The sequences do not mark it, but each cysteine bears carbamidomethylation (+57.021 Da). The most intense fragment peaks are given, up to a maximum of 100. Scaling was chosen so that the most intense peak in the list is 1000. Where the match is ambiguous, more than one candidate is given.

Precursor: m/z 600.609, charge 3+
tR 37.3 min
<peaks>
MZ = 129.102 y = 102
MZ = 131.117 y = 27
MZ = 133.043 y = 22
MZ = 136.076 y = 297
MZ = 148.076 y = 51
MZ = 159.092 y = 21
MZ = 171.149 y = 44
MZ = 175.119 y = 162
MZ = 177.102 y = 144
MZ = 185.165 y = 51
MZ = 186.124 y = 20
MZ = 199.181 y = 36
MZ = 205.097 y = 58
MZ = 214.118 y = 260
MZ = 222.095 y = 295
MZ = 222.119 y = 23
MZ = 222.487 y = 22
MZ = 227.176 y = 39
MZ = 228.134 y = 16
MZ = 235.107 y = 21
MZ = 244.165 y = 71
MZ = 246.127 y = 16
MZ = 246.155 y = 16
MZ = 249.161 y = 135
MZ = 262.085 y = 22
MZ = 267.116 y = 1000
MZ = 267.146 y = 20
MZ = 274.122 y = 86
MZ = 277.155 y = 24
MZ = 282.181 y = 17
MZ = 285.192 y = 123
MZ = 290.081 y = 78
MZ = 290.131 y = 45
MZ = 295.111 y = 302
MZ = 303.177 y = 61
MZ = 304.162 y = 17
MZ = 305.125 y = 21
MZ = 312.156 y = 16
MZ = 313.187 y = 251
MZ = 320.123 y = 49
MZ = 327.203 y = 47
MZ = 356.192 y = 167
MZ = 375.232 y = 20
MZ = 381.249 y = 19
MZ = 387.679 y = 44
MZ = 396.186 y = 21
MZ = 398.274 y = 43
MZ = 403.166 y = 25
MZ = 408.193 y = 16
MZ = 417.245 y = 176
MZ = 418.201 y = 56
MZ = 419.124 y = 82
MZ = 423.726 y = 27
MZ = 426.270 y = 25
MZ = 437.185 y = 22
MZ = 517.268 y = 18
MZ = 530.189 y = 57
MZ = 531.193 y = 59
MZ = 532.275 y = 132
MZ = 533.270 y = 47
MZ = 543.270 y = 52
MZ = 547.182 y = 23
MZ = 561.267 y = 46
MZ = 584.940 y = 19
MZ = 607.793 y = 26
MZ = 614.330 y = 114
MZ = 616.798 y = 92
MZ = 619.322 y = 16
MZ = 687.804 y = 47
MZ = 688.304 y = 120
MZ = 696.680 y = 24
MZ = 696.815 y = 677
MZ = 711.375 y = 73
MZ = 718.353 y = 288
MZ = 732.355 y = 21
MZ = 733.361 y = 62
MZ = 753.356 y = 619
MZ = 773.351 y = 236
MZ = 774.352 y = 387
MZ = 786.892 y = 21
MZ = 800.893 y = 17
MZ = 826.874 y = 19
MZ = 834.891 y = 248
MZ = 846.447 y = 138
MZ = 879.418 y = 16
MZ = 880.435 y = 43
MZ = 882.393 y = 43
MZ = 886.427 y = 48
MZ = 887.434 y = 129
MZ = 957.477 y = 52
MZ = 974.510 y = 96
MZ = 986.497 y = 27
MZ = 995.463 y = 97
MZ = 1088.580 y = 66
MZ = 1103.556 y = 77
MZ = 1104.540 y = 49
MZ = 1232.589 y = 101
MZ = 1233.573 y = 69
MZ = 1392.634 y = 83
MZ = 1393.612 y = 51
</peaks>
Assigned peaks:
a2 267.116
y10^2+ 696.815
y11^2+ 753.356
b2 295.111
immonium Y 136.076
y5 718.353
y12^2+ 834.891
y3 417.245
y1 175.119
y6 846.447
YI-CO internal 249.161
y4 532.275
y10-NH3^2+ 688.304
y9 1232.589
y7 974.510
y9^2+ 616.798
IC internal 274.122
y10 1392.634
CEE internal 419.124
CE internal 290.081
y8 1103.556
y7-NH3 957.477
y8-H2O^2+ 543.270
y10-H2O^2+ 687.804
y6^2+ 423.726
y9-H2O^2+ 607.793
ICE internal 403.166
YI internal 277.155
CEEQ internal 547.182
CE-CO internal 262.085
immonium C(cam) 133.043
YIC internal 437.185
immonium W 159.092
y2 304.162
b3 408.193
IC-CO internal 246.127
Proposed peptide: MYICEEQKWDLER
Chance of being right: 99%
Other possibilities: none found
Mods: only the fixed ones
Formula: C78H118N20O25S2
Backbone bonds with an ion: 12 of 12
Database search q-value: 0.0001
Source protein: Troponin I (PSYICH_LOCUS2233, A0A9P0G3I4)
Position in protein: 103-115
Order not fixed by the main ion series: none
Likely interfering peptide: GGVVIPDGMEPK/2 at m/z 599.81, with b3 214.118, y2 244.165, b4 313.187, b5 426.270, y5 561.267, y7 773.351

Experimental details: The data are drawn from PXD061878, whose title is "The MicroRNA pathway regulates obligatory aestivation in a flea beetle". The specimen is from Psylliodes chrysocephalus. Recorded for this sample: material: whole body, adult females (pool of 4). Digestion: trypsin. The peptide ions were fragmented by HCD; the mass spectrometer was Q Exactive.